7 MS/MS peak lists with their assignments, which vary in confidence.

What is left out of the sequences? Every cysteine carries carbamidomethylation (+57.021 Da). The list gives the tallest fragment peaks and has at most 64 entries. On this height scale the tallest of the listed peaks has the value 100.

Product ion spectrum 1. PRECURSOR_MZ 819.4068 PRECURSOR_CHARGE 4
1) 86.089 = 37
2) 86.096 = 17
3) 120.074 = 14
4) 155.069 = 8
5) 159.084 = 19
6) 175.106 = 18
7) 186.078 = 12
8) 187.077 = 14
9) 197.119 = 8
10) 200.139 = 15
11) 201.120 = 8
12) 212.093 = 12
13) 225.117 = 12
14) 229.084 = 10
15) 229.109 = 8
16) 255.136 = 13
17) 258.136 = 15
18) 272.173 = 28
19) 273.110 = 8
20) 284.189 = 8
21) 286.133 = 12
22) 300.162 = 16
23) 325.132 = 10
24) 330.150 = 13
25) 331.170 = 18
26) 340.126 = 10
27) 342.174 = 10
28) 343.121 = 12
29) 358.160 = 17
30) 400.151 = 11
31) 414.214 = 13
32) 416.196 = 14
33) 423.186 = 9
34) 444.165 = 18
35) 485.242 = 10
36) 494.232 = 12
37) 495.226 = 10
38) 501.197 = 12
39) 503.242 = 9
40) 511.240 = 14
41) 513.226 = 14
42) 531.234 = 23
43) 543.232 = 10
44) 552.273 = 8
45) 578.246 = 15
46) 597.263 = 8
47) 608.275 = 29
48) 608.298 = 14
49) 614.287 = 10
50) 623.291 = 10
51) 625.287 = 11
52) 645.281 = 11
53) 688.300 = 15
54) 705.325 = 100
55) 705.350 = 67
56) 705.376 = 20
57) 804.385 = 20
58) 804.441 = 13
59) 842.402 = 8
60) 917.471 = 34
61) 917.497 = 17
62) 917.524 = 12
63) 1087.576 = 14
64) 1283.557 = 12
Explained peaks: 86.096 imm(L/I) | 272.173 a2 | 300.162 b2 | 342.174 int NNI | 358.160 int EEV | 414.214 b3 | 444.165 int NAEE | 485.242 b4 | 494.232 y4 | 597.263 b5-NH3 | 608.275 y6 | 614.287 b5 | 688.300 y7-NH3 | 705.325 y7 | 804.385 y8 | 842.402 b7 | 917.497 y9 | 1087.576 y11 | 1283.557 b11-NH3
Likeliest peptide: WINAEEVTENNIAELTSGTDGIIVPGGFGDR
Confidence: fairly confident

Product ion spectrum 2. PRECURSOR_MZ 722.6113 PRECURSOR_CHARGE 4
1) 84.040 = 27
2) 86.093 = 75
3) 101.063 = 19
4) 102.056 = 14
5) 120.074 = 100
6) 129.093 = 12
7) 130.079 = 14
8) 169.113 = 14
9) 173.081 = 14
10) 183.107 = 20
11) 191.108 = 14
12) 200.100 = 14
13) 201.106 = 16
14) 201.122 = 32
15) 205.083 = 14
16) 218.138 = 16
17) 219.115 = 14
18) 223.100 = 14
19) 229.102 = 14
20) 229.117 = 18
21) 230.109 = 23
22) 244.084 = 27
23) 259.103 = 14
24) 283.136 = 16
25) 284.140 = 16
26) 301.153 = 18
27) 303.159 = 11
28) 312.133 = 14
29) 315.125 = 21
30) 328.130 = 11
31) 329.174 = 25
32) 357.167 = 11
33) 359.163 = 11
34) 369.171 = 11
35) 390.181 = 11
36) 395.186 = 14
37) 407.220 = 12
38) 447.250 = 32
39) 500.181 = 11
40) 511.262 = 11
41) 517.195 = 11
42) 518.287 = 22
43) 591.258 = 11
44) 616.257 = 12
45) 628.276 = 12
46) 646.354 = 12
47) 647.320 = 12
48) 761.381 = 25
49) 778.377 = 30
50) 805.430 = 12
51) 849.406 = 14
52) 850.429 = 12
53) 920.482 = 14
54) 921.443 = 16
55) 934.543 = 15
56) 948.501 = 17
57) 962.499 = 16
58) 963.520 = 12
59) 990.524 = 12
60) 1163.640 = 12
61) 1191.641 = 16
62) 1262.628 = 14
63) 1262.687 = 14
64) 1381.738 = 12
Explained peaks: 101.063 y2-NH3²⁺ | 102.056 imm(E) | 201.122 a2 | 229.117 b2 | 329.174 y3-NH3 | 447.250 y4 | 518.287 y5 | 646.354 y6 | 761.381 y7 | 849.406 y16²⁺ | 1262.628 b23-H2O²⁺
Likeliest peptide: LDLASYRELEAFAQFGSDLDQATQAK
Confidence: tentative

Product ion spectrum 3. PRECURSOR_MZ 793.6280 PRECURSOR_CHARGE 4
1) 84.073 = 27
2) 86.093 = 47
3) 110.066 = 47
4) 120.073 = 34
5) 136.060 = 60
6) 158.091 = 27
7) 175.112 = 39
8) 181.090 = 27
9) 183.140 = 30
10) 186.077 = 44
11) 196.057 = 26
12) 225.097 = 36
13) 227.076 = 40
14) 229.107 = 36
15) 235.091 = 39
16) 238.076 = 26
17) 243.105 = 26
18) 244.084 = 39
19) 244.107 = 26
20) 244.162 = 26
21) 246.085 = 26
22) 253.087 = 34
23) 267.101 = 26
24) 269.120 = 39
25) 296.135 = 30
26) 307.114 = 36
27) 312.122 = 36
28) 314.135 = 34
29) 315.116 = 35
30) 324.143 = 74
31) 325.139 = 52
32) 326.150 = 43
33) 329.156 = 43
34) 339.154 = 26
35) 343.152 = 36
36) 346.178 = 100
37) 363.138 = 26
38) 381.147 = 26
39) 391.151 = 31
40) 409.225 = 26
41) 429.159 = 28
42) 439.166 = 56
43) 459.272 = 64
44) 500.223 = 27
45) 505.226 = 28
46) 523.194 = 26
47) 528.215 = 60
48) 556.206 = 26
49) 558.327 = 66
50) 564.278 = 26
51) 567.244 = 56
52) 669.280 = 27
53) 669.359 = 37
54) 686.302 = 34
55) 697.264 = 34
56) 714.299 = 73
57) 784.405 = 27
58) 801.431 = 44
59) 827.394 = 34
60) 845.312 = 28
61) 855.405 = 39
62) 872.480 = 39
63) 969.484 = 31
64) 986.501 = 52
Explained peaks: 158.091 y1-NH3 | 324.143 b2 | 329.156 y3-NH3 | 346.178 y3 | 439.166 b3 | 459.272 y4 | 528.215 int HDQF | 558.327 y5 | 669.359 y6-H2O | 686.302 a5 | 697.264 b5-NH3 | 714.299 b5 | 784.405 y7-NH3 | 801.431 y7 | 827.394 b6 | 969.484 y9-NH3 | 986.501 y9
Likeliest peptide: WHDQFIVDPIQGGAGTSMNMNANEVIGNR
Confidence: fairly confident

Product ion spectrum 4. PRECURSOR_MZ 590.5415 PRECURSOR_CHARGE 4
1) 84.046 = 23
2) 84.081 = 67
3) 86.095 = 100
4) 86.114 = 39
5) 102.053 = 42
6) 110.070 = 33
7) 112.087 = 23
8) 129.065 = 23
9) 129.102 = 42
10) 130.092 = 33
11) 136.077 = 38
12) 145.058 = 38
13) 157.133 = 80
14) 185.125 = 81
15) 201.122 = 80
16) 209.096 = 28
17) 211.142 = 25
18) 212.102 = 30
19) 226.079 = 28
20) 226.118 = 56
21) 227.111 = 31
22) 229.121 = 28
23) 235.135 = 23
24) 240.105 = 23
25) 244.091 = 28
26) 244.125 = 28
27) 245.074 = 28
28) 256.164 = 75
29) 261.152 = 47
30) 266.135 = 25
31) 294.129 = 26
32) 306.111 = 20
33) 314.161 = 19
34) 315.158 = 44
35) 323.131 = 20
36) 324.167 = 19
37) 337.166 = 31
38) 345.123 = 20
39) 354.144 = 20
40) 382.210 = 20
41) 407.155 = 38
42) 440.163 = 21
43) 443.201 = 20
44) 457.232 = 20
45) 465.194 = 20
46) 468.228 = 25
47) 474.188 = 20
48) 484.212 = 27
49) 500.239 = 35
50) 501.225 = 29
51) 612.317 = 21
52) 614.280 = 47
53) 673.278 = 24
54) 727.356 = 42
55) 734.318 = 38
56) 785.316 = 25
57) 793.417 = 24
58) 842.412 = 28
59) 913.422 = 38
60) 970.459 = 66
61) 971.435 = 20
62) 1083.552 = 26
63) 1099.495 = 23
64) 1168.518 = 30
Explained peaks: 84.046 imm(E-H2O) | 84.081 imm(K-NH3) | 86.095 imm(L/I) | 112.087 imm(R-NH3) | 129.102 y1-H2O | 157.133 a2 | 185.125 b2 | 244.091 int GAD | 244.125 y2-NH3 | 256.164 b3 | 261.152 y2 | 500.239 y4-H2O | 501.225 y4-NH3 | 734.318 y6
Likeliest peptide: LAALGADIERVNDESASEQENK
Confidence: tentative

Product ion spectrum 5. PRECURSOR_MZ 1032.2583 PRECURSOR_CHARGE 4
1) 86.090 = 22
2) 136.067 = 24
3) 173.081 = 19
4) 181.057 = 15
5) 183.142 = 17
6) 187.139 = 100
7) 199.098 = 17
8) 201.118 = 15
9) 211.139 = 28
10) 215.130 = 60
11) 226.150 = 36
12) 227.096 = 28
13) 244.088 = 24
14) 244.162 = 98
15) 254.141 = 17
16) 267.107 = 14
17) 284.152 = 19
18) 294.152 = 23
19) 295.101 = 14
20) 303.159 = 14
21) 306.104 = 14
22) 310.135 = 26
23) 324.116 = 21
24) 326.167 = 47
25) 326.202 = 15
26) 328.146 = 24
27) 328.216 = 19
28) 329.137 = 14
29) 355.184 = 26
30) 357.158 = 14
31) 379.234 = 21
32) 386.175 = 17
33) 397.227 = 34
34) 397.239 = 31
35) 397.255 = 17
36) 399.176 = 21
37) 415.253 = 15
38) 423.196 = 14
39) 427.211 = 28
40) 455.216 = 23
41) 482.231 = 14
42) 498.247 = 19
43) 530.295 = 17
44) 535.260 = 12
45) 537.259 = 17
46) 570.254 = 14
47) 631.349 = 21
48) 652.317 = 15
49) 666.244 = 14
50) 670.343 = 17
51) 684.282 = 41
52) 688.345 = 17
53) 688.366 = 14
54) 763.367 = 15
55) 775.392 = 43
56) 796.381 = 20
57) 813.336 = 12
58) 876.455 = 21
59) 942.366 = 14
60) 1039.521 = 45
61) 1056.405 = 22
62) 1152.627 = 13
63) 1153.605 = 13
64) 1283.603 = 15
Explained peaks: 215.130 y4²⁺ | 244.162 y2 | 397.239 b4-H2O | 415.253 b4 | 455.216 int PLDE | 530.295 y5 | 631.349 y6 | 670.343 y7-H2O | 684.282 int PLDEND | 688.366 y7 | 775.392 y8 | 876.455 y9 | 1039.521 y10
Likeliest peptide: TILSLPLDENDEENPETAVTAENLAYMIYTSGTTGQPK
Confidence: tentative

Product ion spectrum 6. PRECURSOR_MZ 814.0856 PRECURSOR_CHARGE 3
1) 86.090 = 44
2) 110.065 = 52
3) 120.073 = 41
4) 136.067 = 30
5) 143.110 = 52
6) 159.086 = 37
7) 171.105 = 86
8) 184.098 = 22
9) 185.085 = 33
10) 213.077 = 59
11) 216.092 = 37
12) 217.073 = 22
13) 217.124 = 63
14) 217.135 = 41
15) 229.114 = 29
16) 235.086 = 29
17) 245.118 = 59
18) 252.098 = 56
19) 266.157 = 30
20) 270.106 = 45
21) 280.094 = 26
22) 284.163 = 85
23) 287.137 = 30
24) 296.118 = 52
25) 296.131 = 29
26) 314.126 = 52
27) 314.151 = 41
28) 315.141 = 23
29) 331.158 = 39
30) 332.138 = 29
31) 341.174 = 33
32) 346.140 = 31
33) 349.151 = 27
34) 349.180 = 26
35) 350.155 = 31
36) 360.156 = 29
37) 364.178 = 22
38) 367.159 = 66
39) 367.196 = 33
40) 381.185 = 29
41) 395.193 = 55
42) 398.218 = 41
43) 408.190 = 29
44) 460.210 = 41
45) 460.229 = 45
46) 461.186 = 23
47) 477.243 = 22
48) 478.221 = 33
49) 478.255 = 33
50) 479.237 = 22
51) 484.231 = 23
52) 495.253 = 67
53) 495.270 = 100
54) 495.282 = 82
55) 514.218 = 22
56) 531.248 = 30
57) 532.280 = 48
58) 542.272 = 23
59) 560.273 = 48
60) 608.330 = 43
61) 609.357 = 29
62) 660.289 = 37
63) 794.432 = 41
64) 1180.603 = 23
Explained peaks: 381.185 y3-NH3 | 398.218 y3 | 495.270 y4 | 794.432 y6 | 1180.603 y10
Likeliest peptide: VAAPDTVFPFSQAESVWLPNHK
Confidence: tentative

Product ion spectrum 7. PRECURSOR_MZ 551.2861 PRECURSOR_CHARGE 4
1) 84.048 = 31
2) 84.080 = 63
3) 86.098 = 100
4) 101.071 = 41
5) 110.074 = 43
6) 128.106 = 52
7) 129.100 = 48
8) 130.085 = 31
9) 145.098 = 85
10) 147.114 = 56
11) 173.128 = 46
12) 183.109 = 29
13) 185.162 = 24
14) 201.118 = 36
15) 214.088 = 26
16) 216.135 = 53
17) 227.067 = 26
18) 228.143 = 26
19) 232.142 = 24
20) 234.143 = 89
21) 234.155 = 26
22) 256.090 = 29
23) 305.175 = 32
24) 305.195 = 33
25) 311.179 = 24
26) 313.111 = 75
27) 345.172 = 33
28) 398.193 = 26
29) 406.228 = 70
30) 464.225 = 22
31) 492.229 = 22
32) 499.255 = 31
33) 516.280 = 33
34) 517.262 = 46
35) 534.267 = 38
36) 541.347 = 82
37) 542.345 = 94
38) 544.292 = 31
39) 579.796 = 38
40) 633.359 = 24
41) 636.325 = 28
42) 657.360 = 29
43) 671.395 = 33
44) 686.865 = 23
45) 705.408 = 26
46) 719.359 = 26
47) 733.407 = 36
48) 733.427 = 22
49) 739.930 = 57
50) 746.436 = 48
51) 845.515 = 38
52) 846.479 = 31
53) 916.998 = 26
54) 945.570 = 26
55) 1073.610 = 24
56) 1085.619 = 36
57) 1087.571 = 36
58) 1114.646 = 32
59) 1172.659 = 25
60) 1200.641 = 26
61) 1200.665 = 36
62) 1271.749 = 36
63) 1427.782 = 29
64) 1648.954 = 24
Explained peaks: 84.080 imm(K-NH3) | 86.098 imm(L/I) | 101.071 imm(Q) | 110.074 imm(H) | 130.085 y1-NH3 | 147.114 y1 | 216.135 y2-H2O | 234.143 y2 | 406.228 y4 | 516.280 y5-H2O | 517.262 y5-NH3 | 544.292 b11-H3PO4²⁺ | 579.796 b12-H3PO4²⁺ | 633.359 y6 | 671.395 y13²⁺ | 739.930 y14²⁺ | 746.436 y7 | 845.515 y8 | 916.998 y18-H2O²⁺ | 1087.571 b11-H3PO4 | 1114.646 y11 | 1648.954 y16
Likeliest peptide: VT(ph)ADSGIHARPATVLVQTASK
Confidence: tentative
Alternatives: VTADS(ph)GIHARPATVLVQTASK (tentative)
Same sequence; the site is what is uncertain.

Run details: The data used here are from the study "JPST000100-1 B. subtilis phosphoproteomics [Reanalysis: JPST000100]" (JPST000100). Sample origin: Bacillus subtilis. Experimental condition: extract: phosphopeptide enrichment. Protein digestion was performed with trypsin. Measurements were performed with TripleTOF 5600 as the instrument.